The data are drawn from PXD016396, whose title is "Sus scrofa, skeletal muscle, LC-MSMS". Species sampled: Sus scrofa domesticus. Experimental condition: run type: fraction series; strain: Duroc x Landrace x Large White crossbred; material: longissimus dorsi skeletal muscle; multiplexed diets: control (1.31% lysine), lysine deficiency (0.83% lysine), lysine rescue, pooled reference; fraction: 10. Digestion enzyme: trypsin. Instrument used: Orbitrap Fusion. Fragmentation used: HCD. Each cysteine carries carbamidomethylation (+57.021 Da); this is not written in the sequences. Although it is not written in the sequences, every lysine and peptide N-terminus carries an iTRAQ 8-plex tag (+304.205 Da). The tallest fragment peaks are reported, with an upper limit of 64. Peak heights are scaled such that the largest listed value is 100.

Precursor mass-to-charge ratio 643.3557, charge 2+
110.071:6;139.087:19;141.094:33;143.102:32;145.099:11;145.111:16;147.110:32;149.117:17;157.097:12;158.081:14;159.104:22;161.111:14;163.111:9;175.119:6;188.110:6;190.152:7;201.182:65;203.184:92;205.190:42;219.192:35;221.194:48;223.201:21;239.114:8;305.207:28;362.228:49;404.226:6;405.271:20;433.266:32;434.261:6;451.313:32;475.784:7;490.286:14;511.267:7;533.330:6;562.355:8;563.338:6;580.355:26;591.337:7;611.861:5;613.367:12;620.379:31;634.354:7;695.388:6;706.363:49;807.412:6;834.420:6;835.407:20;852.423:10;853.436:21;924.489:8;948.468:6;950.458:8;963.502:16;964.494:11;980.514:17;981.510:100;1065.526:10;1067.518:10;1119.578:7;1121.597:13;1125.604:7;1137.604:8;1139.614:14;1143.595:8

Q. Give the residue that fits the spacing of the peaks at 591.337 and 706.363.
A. The separation is 115.026, consistent with aspartate (D) at residue mass 115.027.

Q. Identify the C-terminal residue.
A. Lysine (K)

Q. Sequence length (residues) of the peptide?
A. The peptide has 7 residues.

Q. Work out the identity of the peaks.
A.
m/z 362.23: b1
m/z 405.27: a2
m/z 433.27: b2
m/z 451.31: y1
m/z 490.29: b3
m/z 562.36: y2-H2O
m/z 563.34: y2-NH3
m/z 580.36: y2
m/z 591.34: b4
m/z 634.35: precursor-H2O++
m/z 695.39: y3
m/z 706.36: b5
m/z 807.41: a6
m/z 835.41: b6
m/z 853.44: y5
m/z 924.49: y6

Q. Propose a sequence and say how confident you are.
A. GAGTDEK, probability 99%

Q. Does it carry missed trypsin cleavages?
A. No site was missed.

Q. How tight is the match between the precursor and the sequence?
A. Calculated m/z: 643.3640; error: -12.9 ppm.

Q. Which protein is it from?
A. Annexin (A0A8D1TFV6), residues 450 to 456; number of other genes with the same peptide: 43.

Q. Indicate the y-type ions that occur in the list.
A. y1, y2, y3, y5 and y6.